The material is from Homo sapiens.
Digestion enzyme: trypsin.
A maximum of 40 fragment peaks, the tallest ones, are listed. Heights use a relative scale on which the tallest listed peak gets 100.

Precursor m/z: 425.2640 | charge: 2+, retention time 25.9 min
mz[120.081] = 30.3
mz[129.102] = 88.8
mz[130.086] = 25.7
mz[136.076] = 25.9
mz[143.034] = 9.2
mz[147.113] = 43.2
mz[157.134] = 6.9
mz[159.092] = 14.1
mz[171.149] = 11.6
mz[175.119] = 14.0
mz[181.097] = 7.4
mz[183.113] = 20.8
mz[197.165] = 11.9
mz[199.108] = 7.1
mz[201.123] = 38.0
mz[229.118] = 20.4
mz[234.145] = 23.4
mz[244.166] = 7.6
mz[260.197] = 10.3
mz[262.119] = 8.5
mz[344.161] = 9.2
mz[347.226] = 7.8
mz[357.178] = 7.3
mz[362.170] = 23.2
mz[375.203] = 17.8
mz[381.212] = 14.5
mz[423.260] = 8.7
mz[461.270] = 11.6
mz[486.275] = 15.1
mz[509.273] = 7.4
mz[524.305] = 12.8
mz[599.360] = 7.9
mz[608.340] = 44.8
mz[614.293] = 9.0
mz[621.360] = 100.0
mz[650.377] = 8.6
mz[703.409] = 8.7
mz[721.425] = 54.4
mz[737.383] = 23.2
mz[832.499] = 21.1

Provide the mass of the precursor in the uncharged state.
From (m/z − 1.00728) × 2 we get 848.513 Da.

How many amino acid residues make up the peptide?
Residue count: 7.

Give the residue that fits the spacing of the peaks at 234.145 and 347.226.
The spacing comes out at 113.081. That corresponds to leucine or isoleucine (L/I), residue mass 113.084.

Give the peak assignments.
- 147.113: y1 +K
- 234.145: y2 +S
- 347.226: y3 +L
- 461.270: y4 +N
- 608.340: y5 +F
- 721.425: y6 +L
- 703.409: b6
- 129.102: y1-H2O
- 130.086: y1-NH3
- 486.275: b4-NH3
- 599.360: b5-NH3
- 375.203: LFN internal
- 120.081: immonium F

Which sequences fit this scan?
KLFNLSK
Estimated probability: 0.99